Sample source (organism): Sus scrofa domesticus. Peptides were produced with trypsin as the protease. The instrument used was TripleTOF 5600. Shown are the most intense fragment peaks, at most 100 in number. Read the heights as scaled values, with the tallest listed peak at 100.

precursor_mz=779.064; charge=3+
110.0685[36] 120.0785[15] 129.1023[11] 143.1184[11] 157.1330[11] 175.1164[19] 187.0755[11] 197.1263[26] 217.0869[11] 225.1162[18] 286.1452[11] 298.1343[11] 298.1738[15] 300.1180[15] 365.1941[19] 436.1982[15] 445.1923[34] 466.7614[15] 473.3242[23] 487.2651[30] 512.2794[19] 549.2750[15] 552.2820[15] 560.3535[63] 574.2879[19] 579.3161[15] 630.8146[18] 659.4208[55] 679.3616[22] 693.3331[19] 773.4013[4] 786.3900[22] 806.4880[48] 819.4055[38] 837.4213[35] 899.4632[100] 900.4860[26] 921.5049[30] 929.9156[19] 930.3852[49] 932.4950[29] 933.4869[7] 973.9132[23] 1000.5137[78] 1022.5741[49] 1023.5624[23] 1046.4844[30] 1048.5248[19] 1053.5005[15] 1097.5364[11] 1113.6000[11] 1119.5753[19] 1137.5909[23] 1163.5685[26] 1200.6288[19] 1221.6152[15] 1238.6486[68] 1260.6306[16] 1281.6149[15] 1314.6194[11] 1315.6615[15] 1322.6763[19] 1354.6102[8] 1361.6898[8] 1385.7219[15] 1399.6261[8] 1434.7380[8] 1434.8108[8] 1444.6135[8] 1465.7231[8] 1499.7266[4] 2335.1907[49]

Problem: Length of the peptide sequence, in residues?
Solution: 21 residues long.

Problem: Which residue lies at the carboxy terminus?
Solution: Arginine [R].

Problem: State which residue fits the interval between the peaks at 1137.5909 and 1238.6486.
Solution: With a residue mass of 101.0477, threonine (T) matches the gap of 101.0577.

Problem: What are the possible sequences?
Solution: NLHNVTGTLM[Oxidation]TDTDFVSAVKR (confidence 99%)

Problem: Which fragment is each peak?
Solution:
1238.6486 → y(11)+
560.3535 → y(5)+
659.4208 → y(6)+
1022.5741 → y(9)+
806.4880 → y(7)+
819.4055 → b(8)-H2O+
110.0685 → imm H
837.4213 → b(8)+
921.5049 → y(8)+
932.4950 → b(9)-H2O+
1137.5909 → y(10)+
473.3242 → y(4)+
679.3616 → b(6)+
175.1164 → y(1)+
365.1941 → b(3)+
693.3331 → y(12)++
1119.5753 → y(10)-H2O+
120.0785 → imm F
549.2750 → b(10)++
1221.6152 → y(11)-NH3+
1097.5364 → b(10)+
933.4869 → b(9)-NH3+
773.4013 → p-NH3+++